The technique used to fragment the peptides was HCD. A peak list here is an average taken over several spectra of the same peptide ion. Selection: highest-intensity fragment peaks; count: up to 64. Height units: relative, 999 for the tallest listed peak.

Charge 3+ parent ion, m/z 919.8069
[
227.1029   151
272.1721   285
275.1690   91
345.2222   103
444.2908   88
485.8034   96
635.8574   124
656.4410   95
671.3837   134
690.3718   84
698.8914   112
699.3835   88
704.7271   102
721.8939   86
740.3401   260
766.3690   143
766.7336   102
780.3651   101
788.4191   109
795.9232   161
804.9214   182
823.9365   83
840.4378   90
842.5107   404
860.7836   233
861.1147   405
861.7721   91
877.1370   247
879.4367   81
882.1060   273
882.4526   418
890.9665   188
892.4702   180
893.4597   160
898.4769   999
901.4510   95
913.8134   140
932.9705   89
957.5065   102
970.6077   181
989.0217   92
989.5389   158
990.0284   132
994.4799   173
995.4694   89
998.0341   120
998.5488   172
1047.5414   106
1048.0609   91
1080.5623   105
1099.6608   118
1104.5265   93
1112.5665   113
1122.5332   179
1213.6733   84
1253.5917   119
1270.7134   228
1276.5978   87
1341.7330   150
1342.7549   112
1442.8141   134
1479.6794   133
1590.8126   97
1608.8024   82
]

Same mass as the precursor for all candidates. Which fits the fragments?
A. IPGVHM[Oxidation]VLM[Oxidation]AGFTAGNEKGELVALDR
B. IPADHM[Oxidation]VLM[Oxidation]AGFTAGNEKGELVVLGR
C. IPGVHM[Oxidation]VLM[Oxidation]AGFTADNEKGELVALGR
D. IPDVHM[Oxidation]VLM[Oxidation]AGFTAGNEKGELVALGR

Answer: B

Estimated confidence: very strong, 99%
Ions assigned:
ion	m/z
y3	345.22
y4	444.29
y6	656.44
y8	842.51
y9	970.61
y9 2+	485.80
y10	1099.66
y11	1213.67
y12	1270.71
y12 2+	635.86
y13	1341.73
y13 2+	671.38
y14	1442.81
y14 2+	721.89
y16 2+	823.94
y18 2+	932.97
y19 2+	989.54
y21 2+	1112.57
y25 3+	882.11
b7	780.37
b8	893.46
y21-CH4SO 2+	1080.56
precursor-CH4SO 3+	898.48
precursor-H2O 3+	913.81
y25 3+ isotope	882.45
y19 2+ isotope	990.03
y13 isotope	1342.75